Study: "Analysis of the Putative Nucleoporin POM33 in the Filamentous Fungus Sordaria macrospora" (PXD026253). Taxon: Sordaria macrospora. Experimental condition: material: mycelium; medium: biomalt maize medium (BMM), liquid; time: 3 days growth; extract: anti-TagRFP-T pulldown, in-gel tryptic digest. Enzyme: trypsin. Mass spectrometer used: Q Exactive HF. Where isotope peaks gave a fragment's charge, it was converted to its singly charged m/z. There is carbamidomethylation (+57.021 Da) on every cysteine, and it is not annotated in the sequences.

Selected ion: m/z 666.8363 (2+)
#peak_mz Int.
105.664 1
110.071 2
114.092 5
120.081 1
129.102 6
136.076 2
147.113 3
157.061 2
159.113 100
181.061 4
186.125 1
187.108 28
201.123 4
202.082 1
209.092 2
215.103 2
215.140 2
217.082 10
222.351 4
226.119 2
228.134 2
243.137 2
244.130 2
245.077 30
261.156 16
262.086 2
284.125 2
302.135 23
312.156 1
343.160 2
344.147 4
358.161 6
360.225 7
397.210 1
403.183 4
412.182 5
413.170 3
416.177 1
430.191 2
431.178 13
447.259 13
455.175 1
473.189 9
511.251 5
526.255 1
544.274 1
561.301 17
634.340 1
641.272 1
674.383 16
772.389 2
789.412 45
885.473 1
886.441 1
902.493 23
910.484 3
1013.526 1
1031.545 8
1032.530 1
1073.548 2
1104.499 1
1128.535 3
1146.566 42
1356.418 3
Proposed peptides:
* SVDEIDINSVNK (prob. 99%)
Mods: none
Calculated mass: 1331.6569 Da
Precursor mass error: +0.9 ppm
Explained intensity: 87%
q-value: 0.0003
Protein: Isotrichodermin C-15 hydroxylase (SMACR_01399, A0A8S8ZSR9)
Measured neutral mass: 1331.658 Da
Residues the ladder does not order: S1-V2
Peak annotations: {"147.11": "y1+", "261.16": "y2+", "360.23": "y3+", "447.26": "y4+", "561.30": "y5+", "674.38": "y6+", "789.41": "y7+", "902.49": "y8+", "1031.55": "y9+", "1146.57": "y10+", "187.11": "b2+", "302.14": "b3+", "431.18": "b4+", "129.10": "y1-H2O+", "244.13": "y2-NH3+", "544.27": "y5-NH3+", "772.39": "y7-NH3+", "885.47": "y8-NH3+", "1013.53": "y9-H2O+", "284.13": "b3-H2O+", "413.17": "b4-H2O+", "526.26": "b5-H2O+", "159.11": "a2+", "403.18": "a4+", "202.08": "int NS", "215.10": "int VD", "215.14": "int EI-CO", "217.08": "int DE-CO", "228.13": "int IN", "243.14": "int EI", "245.08": "int DE", "343.16": "int DIN", "344.15": "int VDE", "358.16": "int DEI", "430.19": "int DINS", "473.19": "int DEID"}